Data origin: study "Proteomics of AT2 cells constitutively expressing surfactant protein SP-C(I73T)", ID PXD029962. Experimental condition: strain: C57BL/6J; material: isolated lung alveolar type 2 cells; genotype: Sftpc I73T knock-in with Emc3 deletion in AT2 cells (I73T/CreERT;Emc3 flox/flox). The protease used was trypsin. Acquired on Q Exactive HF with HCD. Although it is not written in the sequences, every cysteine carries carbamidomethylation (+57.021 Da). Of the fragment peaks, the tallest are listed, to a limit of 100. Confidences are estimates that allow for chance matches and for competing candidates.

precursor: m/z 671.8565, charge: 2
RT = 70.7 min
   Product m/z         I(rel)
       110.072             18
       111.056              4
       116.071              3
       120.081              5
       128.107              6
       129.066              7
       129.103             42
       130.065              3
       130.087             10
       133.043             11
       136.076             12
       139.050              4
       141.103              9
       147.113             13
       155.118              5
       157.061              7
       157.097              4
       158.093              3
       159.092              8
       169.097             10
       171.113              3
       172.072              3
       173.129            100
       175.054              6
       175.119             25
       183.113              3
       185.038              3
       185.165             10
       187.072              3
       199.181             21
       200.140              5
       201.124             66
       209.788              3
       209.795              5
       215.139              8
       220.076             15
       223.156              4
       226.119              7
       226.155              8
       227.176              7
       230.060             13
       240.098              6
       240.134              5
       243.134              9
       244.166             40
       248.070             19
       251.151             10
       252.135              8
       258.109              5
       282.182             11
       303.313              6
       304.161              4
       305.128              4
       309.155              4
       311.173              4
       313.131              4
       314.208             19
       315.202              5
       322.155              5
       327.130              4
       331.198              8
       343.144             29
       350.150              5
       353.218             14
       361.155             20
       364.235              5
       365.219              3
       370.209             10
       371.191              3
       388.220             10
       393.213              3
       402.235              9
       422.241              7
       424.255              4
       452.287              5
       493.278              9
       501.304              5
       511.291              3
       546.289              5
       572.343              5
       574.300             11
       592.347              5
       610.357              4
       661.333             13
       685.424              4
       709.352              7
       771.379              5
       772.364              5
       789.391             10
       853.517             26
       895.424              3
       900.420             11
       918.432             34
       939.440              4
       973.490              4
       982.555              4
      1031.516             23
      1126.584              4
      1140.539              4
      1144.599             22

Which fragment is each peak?
- 147.113: y(1) +K
- 244.166: y(2) +P
- 315.202: y(3) +A
- 402.235: y(4) +S
- 501.304: y(5) +V
- 572.343: y(6) +A
- 685.424: y(7) +L
- 853.517: y(9) +PA
- 982.555: y(10) +E
- 248.070: b(2) +CS
- 361.155: b(3) +L
- 771.379: b(7)
- 129.103: y(1)-H2O
- 130.087: y(1)-NH3
- 226.155: y(2)-H2O
- 230.060: b(2)-H2O
- 343.144: b(3)-H2O
- 133.043: a(1)
- 220.076: a(2)
- 282.182: PAL internal
- 353.218: PALA internal
- 452.287: PALAV internal

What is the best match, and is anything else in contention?
CSLEPALAVSAPK, 99%

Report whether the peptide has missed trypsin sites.
None were missed.

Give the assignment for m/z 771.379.
You are looking at b(7) at m/z 771.379, which corresponds to the first 7 residues (CSLEPAL), charge 1+.

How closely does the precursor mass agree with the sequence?
Using the theoretical m/z of 671.8554, one obtains an error of +1.6 ppm.